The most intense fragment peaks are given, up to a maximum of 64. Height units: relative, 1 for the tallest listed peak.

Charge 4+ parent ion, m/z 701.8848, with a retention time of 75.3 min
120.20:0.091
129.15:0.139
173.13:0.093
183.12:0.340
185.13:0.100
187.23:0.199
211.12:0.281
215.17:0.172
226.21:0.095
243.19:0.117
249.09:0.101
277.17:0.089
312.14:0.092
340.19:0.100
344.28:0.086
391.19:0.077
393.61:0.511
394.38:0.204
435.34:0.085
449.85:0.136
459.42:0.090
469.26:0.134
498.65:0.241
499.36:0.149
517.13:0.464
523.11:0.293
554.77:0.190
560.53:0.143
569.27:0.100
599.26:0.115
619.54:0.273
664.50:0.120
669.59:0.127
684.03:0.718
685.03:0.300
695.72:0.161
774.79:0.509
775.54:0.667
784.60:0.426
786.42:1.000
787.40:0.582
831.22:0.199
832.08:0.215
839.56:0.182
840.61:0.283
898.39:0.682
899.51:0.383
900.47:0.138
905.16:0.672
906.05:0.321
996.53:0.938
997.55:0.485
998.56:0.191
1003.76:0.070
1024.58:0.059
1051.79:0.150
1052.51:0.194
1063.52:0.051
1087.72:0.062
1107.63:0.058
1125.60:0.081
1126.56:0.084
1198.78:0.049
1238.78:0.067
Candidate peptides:
#1 YRSQHIIPLEEVTLEPLPETLQAK (0.99)
PTMs: none
Error: -0.7 ppm
Share of listed intensity explained: 54%
From protein: Pleckstrin homology domain-containing family F member 1 (Plekhf1, Q3TB82)
Protein positions: 74-97
Organism: Mus musculus
Precursor neutral mass: 2803.510 Da
Assignments:
129.15,y1-H2O
393.61,b6++ or y7++
449.85,b7++
459.42,y4
498.65,b8++ or y9++
517.13,b4-H2O or b13-H2O+++
523.11,b13+++
554.77,b9++ or b14-H2O+++
619.54,b10++
684.03,b11++
784.60,y14++
786.42,y7
787.40,y7 isotope
840.61,b14++
898.39,b7
905.16,b15++
996.53,y9
997.55,y9 isotope
1107.63,y10-H2O
1125.60,y10
1238.78,y11

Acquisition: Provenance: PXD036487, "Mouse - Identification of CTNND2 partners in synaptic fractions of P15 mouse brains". Sample source (organism): Mus musculus. The sample: strain: Swiss; material: brain synaptic membrane fraction; time: postnatal day 15. Proteins were subjected to digestion with trypsin. The spectra come from Orbitrap Fusion, and fragmentation was by HCD. Fragments were measured at unit resolution, so match them within 0.5 m/z.